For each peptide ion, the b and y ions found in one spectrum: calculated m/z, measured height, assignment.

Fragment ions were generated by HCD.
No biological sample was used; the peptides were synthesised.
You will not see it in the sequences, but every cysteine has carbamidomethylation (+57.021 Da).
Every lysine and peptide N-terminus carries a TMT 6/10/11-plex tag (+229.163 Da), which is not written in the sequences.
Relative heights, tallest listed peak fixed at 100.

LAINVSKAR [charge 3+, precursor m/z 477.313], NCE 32
BEGIN PEAKS
(175.119 53) = y1
(246.156 3) = y2
(343.254 28) = b1
(345.727 7) = y4++
(395.261 5) = y5++
(414.291 56) = b2
(452.282 3) = y6++
(508.824 15) = y7++
(527.375 56) = b3
(544.343 72) = y8++
(592.892 49) = b7++
(628.411 100) = b8++
(641.418 90) = b4
(690.446 15) = y4
(740.487 14) = b5
(789.514 6) = y5
(903.557 20) = y6
(1016.641 7) = y7
(1087.678 9) = y8
END PEAKS

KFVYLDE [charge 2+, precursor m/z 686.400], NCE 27
BEGIN PEAKS
(148.060 1) = y1
(263.087 6) = y2
(376.171 2) = y3
(498.818 43) = b4++
(539.235 2) = y4
(555.360 43) = b5++
(587.428 5) = b1
(612.873 100) = b6++
(734.497 3) = b2
(833.565 6) = b3
(996.628 4) = b4
(1109.712 2) = b5
(1224.739 1) = b6
END PEAKS

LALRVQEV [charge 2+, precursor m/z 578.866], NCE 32
BEGIN PEAKS
(118.086 13) = y1
(247.129 5) = y2
(342.242 38) = b4++
(343.254 48) = b1
(375.187 7) = y3
(391.776 13) = b5++
(414.291 29) = b2
(455.805 26) = b6++
(474.256 2) = y4
(520.327 100) = b7++
(527.375 25) = b3
(630.357 5) = y5
(683.477 3) = b4
(743.441 9) = y6
(782.545 4) = b5
(814.478 48) = y7
END PEAKS

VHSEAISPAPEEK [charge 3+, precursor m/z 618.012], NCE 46
BEGIN PEAKS
(233.652 48) = b2++
(277.168 47) = b3++
(329.239 80) = b1
(341.690 89) = b4++
(366.210 23) = y4++
(376.276 66) = y1
(377.208 63) = b5++
(466.298 83) = b2
(477.266 3) = b7++
(505.318 88) = y2
(525.793 2) = b8++
(553.330 37) = b3
(634.361 80) = y3
(682.372 100) = b4
(731.414 93) = y4
(753.409 74) = b5
(802.451 15) = y5
(866.493 11) = b6
(899.504 10) = y6
(953.525 4) = b7
(986.536 2) = y7
END PEAKS

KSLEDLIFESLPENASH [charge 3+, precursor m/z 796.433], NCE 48
BEGIN PEAKS
(156.077 32) = y1
(243.109 11) = y2
(294.218 1) = b1++
(314.146 3) = y3
(337.734 3) = b2++
(384.188 1) = y7++
(394.276 3) = b3++
(428.189 2) = y4
(458.797 7) = b4++
(516.310 100) = b5++
(572.853 26) = b6++
(587.428 4) = b1
(629.395 9) = b7++
(654.284 2) = y6
(674.460 2) = b2
(702.929 2) = b8++
(767.450 1) = b9++
(787.544 1) = b3
(916.587 2) = b4
(1031.614 12) = b5
(1144.698 3) = b6
(1257.782 1) = b7
END PEAKS

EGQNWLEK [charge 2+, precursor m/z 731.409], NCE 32
BEGIN PEAKS
(359.213 76) = b1
(376.276 100) = y1
(416.234 25) = b2
(505.318 75) = y2
(544.293 49) = b3
(618.402 73) = y3
(658.336 71) = b4
(804.482 50) = y4
(844.415 67) = b5
(918.525 39) = y5
(957.499 61) = b6
(1046.583 11) = y6
(1086.542 74) = b7
(1103.605 76) = y7
END PEAKS

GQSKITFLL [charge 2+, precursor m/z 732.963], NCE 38
BEGIN PEAKS
(245.186 5) = y2
(287.192 7) = b1
(415.250 9) = b2
(430.274 26) = b4++
(486.816 34) = b5++
(502.282 5) = b3
(537.340 88) = b6++
(610.874 100) = b7++
(667.416 57) = b8++
(859.540 4) = b4
(963.644 2) = y6
(972.624 3) = b5
(1050.676 4) = y7
(1073.672 2) = b6
(1178.735 5) = y8
END PEAKS

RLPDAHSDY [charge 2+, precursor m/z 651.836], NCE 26
BEGIN PEAKS
(182.081 2) = y1
(356.221 6) = b4++
(386.271 3) = b1
(460.269 23) = b6++
(499.355 2) = b2
(503.785 13) = b7++
(521.199 4) = y4
(561.299 100) = b8++
(592.236 17) = y5
(711.435 30) = b4
(782.472 7) = b5
(804.316 4) = y7
(919.531 3) = b6
END PEAKS

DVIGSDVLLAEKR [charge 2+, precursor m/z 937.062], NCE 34
BEGIN PEAKS
(175.119 38) = y1
(345.197 100) = b1
(444.266 96) = b2
(479.816 3) = y6++
(529.350 37) = y7++
(532.377 80) = y2
(557.350 66) = b3
(614.371 17) = b4
(658.890 4) = y10++
(661.419 8) = y3
(715.432 13) = y11++
(732.457 15) = y4
(764.967 76) = y12++
(816.430 71) = b6
(845.541 14) = y5
(850.006 19) = b12++
(915.498 30) = b7
(958.625 15) = y6
(1028.583 21) = b8
(1057.693 50) = y7
(1141.667 15) = b9
(1212.704 7) = b10
(1259.752 13) = y9
(1316.774 37) = y10
(1341.746 15) = b11
(1429.858 21) = y11
(1528.926 14) = y12
END PEAKS

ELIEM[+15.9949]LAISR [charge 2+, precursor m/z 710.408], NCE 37
BEGIN PEAKS
(175.119 70) = y1
(262.151 17) = y2
(359.213 100) = b1
(375.235 9) = y3
(446.272 16) = y4
(472.297 76) = b2
(559.356 17) = y5
(585.381 69) = b3
(706.392 4) = y6
(714.424 81) = b4
(835.434 2) = y7
(861.459 28) = b5
(948.518 4) = y8
(974.543 9) = b6
(1045.580 12) = b7
(1061.602 5) = y9
(1158.664 3) = b8
END PEAKS

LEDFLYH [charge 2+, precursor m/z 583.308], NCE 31
BEGIN PEAKS
(156.077 100) = y1
(319.140 27) = y2
(343.254 4) = b1
(432.224 2) = y3
(472.297 4) = b2
(579.293 4) = y4
(587.324 48) = b3
(734.392 66) = b4
(847.476 93) = b5
(1010.540 46) = b6
END PEAKS

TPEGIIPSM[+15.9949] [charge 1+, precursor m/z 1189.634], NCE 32
BEGIN PEAKS
(166.053 1) = y1
(253.085 3) = y2
(331.218 25) = b1
(350.138 15) = y3
(463.222 4) = y4
(557.313 13) = b3
(614.335 29) = b4
(727.419 100) = b5
(840.503 93) = b6
(859.423 4) = y8
(937.556 1) = b7
(1024.588 4) = b8
END PEAKS

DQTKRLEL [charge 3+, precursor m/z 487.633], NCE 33
BEGIN PEAKS
(132.102 9) = y1
(345.197 55) = b1
(466.284 27) = b4++
(558.851 100) = y7++
END PEAKS

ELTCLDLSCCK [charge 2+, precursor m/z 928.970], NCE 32
BEGIN PEAKS
(359.213 81) = b1
(376.276 48) = y1
(472.297 46) = b2
(536.306 25) = y2
(573.345 39) = b3
(696.337 40) = y3
(733.375 34) = b4
(783.369 66) = y4
(846.459 25) = b5
(896.453 96) = y5
(961.486 100) = b6
(1011.480 41) = y6
(1074.570 28) = b7
(1124.564 24) = y7
(1161.602 19) = b8
(1284.595 34) = y8
(1385.642 38) = y9
(1498.727 30) = y10
END PEAKS